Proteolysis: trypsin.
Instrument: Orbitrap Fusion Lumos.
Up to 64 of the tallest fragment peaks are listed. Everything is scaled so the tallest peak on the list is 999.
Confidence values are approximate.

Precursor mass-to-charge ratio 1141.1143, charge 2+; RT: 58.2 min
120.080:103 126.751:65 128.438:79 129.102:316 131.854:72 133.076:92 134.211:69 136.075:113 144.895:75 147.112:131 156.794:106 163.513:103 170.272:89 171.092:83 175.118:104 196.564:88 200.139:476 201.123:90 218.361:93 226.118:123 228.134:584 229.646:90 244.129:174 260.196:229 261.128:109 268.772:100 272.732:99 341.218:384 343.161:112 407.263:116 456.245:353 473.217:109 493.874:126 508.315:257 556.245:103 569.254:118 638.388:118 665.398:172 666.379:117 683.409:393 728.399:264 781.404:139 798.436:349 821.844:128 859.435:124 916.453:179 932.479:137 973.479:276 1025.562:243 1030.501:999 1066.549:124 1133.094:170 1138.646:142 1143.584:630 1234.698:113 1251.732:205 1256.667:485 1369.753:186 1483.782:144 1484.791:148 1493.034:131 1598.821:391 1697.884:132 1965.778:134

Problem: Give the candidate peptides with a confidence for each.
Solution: NLLDKVDNLIIGGGMGYTFIK
Reliability: almost certain, 99%
Runners-up: nothing close

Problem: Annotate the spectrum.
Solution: [(1030.501, "y10"), (1143.584, "y11"), (228.134, "b2"), (1256.667, "y12"), (200.139, "a2"), (683.409, "b6"), (1598.821, "y15"), (341.218, "b3"), (456.245, "b4"), (798.436, "b7"), (129.102, "y1-H2O"), (973.479, "y9"), (728.399, "y6"), (508.315, "y4"), (1025.562, "b9"), (260.196, "y2"), (1251.732, "b11"), (1369.753, "y13"), (916.453, "y8"), (244.129, "DK internal"), (665.398, "b6-H2O"), (1484.791, "y14 iso1"), (1483.782, "y14"), (1138.646, "b10"), (781.404, "b7-NH3"), (1697.884, "y16"), (147.112, "y1"), (859.435, "y7"), (666.379, "b6-NH3"), (407.263, "y3"), (1234.698, "b11-NH3"), (136.075, "imm(Y)"), (343.161, "DNL internal"), (120.080, "imm(F)")]

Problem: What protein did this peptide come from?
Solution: Phosphoglycerate kinase (pgk, A0A2D3L615), residues 227 to 247.

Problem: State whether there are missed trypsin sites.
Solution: missed=1; after K5.